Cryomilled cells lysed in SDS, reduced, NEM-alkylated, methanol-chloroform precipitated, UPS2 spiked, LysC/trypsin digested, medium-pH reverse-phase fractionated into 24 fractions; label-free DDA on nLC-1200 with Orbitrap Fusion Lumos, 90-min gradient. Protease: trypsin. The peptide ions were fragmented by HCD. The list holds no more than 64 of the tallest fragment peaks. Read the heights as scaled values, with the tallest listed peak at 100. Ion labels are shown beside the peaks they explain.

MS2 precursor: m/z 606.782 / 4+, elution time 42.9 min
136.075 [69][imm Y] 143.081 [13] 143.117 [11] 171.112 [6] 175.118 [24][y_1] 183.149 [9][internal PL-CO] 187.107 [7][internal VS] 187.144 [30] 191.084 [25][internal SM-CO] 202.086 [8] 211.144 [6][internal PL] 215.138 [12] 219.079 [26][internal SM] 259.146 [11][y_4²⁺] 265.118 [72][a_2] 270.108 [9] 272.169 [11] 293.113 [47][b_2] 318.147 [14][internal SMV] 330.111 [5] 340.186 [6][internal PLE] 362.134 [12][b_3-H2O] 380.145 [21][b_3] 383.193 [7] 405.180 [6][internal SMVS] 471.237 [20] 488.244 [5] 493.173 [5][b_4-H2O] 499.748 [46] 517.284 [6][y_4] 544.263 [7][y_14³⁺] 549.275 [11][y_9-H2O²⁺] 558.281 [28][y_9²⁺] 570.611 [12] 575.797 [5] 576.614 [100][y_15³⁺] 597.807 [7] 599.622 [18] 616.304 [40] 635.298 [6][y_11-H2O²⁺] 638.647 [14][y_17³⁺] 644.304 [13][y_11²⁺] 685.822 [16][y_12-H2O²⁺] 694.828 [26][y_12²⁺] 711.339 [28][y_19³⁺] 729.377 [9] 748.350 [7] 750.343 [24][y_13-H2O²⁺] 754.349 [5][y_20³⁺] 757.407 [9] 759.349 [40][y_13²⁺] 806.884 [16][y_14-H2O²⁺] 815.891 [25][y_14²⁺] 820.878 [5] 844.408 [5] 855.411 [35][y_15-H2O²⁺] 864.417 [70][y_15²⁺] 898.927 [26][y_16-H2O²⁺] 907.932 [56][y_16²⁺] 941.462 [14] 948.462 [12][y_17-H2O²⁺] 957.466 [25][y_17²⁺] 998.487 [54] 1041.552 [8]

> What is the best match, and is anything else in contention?
YESMVSPLETGDTPREDGERR
Reliability: secure

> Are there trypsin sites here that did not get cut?
Count: 2. Location: after R15 and R20.

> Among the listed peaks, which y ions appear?
y1, y4, y9, y11, y12, y13, y14, y15, y16, y17, y19 and y20.

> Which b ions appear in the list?
b2 and b3.